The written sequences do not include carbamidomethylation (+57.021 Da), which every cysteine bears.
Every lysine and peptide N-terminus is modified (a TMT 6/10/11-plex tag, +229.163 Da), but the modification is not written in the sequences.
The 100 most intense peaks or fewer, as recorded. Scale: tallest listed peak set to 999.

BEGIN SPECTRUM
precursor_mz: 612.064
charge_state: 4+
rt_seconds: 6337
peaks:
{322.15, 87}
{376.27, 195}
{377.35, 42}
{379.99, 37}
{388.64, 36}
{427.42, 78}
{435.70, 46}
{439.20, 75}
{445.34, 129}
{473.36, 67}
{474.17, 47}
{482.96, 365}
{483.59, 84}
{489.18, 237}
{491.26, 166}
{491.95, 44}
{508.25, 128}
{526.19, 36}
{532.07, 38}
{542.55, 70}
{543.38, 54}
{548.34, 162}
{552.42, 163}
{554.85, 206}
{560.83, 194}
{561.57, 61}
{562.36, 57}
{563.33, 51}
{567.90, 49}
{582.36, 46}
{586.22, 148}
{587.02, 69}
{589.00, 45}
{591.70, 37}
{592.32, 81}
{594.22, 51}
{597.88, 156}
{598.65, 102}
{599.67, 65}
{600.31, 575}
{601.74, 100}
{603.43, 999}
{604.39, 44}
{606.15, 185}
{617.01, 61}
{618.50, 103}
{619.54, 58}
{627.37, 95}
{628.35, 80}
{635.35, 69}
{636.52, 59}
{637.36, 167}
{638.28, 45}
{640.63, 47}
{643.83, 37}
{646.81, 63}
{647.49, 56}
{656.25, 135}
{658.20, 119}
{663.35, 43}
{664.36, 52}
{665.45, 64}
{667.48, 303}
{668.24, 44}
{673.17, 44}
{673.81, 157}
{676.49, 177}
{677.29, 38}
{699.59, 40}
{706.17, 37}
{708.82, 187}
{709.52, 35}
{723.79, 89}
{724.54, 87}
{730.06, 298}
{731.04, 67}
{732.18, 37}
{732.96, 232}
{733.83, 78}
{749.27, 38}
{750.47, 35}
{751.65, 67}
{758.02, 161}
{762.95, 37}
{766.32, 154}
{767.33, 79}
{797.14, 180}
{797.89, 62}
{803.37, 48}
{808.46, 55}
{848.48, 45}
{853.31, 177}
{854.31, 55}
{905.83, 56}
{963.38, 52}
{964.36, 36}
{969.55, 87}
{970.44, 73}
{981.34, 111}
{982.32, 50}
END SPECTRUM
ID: AQLEGHAVQSTLQSEEWFR (0.99)
Modifications: only the fixed ones
Elemental formula: C105[13C]4H166N29[15N]O34
Matched intensity: 21%
Backbone bonds with an ion: 7 of 18
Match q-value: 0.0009
Order not shown by the fragments: A1-T11, F18-R19
Identified fragments: 322.15 y(2) | 491.26 y(3)-NH3 or y(7)++ | 508.25 y(3) | 637.36 y(4) | 638.28 y(4) 13C | 667.48 b(11)-H2O++ | 676.49 b(11)++ | 732.96 b(12)++ | 766.32 y(5) | 767.33 y(5) 13C | 797.14 b(13)++ | 853.31 y(6) | 854.31 y(6) 13C | 969.55 b(16)++ | 981.34 y(7) | 982.32 y(7) 13C

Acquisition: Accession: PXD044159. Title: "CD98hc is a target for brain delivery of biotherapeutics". Sample species: Homo sapiens. Digestion was done with trypsin. Peptides were fragmented with CID and the spectra were recorded on Orbitrap Fusion. Fragments were measured at unit resolution, so match them within 0.5 m/z.